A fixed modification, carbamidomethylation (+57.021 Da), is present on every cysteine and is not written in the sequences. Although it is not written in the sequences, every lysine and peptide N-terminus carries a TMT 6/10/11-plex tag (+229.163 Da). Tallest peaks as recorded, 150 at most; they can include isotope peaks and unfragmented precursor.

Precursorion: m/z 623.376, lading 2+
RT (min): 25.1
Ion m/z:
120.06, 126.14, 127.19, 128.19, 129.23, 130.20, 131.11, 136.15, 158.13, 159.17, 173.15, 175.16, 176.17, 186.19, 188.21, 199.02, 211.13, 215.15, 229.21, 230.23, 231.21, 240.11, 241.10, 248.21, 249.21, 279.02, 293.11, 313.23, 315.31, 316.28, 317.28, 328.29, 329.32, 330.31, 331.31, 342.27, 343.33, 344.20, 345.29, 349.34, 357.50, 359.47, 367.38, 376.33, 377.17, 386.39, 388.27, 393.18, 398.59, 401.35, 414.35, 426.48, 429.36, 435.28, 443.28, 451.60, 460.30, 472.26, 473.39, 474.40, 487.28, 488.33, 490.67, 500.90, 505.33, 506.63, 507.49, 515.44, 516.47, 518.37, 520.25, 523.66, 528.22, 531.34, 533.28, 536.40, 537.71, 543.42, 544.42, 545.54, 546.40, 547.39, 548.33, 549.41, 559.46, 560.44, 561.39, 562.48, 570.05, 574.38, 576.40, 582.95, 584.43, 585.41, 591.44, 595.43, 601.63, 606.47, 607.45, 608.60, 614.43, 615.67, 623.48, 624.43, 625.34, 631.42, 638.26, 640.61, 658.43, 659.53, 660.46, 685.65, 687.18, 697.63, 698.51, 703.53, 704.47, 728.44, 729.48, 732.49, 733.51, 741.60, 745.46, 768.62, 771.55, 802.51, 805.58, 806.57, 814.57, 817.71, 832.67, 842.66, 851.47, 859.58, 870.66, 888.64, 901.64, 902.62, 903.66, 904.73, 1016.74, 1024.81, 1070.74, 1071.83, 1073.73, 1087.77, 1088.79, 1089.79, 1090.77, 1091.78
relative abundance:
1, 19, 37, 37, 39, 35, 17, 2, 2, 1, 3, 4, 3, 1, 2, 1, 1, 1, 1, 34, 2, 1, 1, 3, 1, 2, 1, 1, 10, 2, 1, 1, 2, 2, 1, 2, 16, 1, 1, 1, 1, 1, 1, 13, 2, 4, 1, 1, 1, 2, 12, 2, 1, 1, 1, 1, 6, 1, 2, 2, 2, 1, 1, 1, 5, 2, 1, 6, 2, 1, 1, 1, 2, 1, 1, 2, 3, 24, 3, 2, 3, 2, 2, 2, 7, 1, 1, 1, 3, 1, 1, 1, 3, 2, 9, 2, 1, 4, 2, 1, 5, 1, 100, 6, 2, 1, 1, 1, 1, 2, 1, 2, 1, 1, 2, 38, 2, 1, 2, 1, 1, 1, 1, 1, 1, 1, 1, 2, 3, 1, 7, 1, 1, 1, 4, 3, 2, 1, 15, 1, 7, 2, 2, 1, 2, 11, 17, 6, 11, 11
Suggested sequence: LAEPTEK - confident
Modifications: only the fixed ones | Theoretical neutral mass: 1244.7382 Da | Cleavages seen: 6 of 6 | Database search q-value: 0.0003 | Source protein: Midasin (MDN1, Q9NU22) | Location: 1284-1290 | Precursor neutral mass: 1244.737 Da | Order taken from the database: none
Fragment annotation: 376.33 y1, 505.33 y2, 606.47 y3, 703.53 y4, 832.67 y5, 903.66 y6, 343.33 b1, 414.35 b2, 543.42 b3, 741.60 b5, 870.66 b6, 814.57 y5-H2O, 315.31 a1, 386.39 a2, 515.44 a3, 614.43 parent-H2O^2, 377.17 y1 13C, 544.42 b3 13C, 607.45 y3 13C, 704.47 y4 13C, 904.73 y6 13C

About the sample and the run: Sample source (organism): Homo sapiens. Proteolysis was carried out with trypsin. The fragmentation method was HCD, and the measurements were made on Orbitrap Fusion. The fragment scans are low resolution (about ±0.5 m/z).